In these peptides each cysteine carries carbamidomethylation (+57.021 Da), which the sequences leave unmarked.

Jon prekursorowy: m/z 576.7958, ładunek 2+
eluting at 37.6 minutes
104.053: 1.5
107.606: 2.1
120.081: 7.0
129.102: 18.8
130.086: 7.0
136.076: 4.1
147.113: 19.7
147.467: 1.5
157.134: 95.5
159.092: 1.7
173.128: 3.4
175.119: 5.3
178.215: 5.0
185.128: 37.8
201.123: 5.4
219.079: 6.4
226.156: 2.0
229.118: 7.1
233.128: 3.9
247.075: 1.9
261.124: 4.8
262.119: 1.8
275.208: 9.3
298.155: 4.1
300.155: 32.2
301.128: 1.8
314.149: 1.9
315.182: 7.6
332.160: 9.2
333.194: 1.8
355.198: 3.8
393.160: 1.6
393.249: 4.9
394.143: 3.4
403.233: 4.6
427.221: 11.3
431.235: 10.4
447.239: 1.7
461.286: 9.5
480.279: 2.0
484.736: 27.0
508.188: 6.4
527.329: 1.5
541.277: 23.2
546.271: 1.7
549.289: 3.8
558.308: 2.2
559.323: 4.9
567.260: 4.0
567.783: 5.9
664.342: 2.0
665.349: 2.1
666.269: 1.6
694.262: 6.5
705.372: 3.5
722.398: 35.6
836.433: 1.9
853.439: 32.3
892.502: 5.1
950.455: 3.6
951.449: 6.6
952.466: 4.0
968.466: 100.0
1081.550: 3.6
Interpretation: ALDMFNWKK
Match confidence: high, 99%
Other contenders: none
Modifications: none | Molecular formula: C54H81N13O13S | Theoretical neutral mass: 1151.5798 Da | Share of listed intensity explained: 80% | Backbone bonds with an ion: 7 of 8 | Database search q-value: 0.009 | Observed mass: 1151.577 Da
What each peak is:
mz,ion
968.466,y7+
157.134,a2+
185.128,b2+
722.398,y5+
853.439,y6+
300.155,b3+
484.736,y7++
541.277,y8++
147.113,y1+
129.102,y1-H2O+
427.221,y6++
461.286,y3+
275.208,y2+
315.182,internal-WK
229.118,internal-LD
120.081,imm(F)
130.086,y1-NH3+
219.079,internal-DM-CO
508.188,internal-DMFN
201.123,internal-LD-CO
1081.550,y8+
950.455,y7-H2O+
705.372,y5-NH3+
394.143,internal-DMF
558.308,y4-NH3+
247.075,internal-DM
262.119,internal-FN
301.128,internal-NW
159.092,imm(W)
393.160,internal-MFN
104.053,imm(M)

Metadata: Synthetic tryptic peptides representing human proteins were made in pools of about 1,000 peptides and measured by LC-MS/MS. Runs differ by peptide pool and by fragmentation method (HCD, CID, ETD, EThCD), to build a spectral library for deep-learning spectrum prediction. Recorded for this sample: run type: standard; material: synthetic tryptic peptide pool. Precursors were fragmented using HCD; instrument: Orbitrap Fusion ETD. These are synthetic peptides, not a digest.